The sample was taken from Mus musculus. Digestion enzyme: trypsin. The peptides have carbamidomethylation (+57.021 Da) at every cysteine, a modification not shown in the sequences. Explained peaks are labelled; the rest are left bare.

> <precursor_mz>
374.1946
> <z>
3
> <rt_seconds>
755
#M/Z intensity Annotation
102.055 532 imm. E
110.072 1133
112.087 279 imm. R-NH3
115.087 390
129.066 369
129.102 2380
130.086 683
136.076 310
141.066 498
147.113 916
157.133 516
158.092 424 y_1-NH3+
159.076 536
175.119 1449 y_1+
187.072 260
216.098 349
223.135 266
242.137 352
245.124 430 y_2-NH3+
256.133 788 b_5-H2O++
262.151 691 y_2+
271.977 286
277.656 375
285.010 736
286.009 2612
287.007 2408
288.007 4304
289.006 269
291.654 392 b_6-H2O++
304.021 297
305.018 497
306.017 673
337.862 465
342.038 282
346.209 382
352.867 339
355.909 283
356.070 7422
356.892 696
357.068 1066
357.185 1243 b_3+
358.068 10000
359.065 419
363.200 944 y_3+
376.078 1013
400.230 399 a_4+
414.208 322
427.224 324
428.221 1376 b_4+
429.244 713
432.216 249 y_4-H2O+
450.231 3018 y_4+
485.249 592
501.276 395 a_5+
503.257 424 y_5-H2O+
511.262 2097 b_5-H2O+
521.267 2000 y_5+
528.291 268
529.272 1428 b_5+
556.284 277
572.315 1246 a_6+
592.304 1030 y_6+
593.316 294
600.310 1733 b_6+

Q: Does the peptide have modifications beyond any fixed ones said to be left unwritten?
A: None to report.

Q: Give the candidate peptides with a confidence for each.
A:
1) RAEATAASTSR | 0.99